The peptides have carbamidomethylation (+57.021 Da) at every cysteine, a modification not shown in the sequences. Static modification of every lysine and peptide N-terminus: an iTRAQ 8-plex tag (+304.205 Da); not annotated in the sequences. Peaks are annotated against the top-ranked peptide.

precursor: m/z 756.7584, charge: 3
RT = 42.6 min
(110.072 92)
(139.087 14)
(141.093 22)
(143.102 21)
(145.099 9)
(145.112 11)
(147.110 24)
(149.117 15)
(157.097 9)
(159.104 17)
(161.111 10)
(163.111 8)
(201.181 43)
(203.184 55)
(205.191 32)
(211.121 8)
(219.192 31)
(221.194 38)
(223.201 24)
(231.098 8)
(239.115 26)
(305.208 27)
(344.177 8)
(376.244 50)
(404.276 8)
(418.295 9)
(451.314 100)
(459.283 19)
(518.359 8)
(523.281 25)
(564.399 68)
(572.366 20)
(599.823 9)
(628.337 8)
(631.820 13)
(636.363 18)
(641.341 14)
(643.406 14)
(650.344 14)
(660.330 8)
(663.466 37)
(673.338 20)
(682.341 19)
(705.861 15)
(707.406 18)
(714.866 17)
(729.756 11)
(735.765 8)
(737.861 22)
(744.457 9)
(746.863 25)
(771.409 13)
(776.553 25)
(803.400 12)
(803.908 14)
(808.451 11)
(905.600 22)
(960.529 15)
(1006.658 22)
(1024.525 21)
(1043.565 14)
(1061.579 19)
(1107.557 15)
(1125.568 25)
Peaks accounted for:
| m/z | ion |
|---|---|
| 110.072 | immonium H |
| 231.098 | int. ET |
| 239.115 | int. TH |
| 305.208 | tag ion |
| 344.177 | int. TEL |
| 376.244 | b1 |
| 451.314 | y1 |
| 459.283 | b2-CH4SO |
| 523.281 | b2 |
| 564.399 | y2 |
| 572.366 | b3-CH4SO |
| 631.820 | b9^2 |
| 636.363 | b3 |
| 643.406 | b4-CH4SO |
| 663.466 | y3 |
| 673.338 | b10-H2O^2 |
| 682.341 | b10^2 |
| 707.406 | b4 |
| 737.861 | b11-H2O^2 |
| 744.457 | b5-CH4SO |
| 746.863 | b11^2 |
| 776.553 | y4 |
| 803.400 | b12^2 |
| 803.908 | b12^2 isotope |
| 808.451 | b5 |
| 905.600 | y5 |
| 960.529 | b7-CH4SO |
| 1006.658 | y6 |
| 1024.525 | b7 |
| 1061.579 | b8-CH4SO |
| 1107.557 | b8-H2O |
| 1125.568 | b8 |
Potential peptides:
1. AM[+15.9949]IATSETHTELVIK (confident)
Modified residues: oxidation on M2 | Formula: C85[13C]14H170N24[15N]2O31S | Calculated monoisotopic mass: 2267.2656 Da | Share of listed intensity explained: 60% | Bonds covered: 13 of 14 | Measured neutral mass: 2267.253 Da

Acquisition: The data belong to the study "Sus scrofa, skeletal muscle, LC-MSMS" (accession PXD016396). In terms of species, the sample is from Sus scrofa domesticus. The sample: run type: fraction series; strain: Duroc x Landrace x Large White crossbred; material: longissimus dorsi skeletal muscle; multiplexed diets: control (1.31% lysine), lysine deficiency (0.83% lysine), lysine rescue, pooled reference; fraction: 14. Proteins were proteolysed with trypsin. Spectra were acquired by HCD fragmentation; the instrument was Orbitrap Fusion.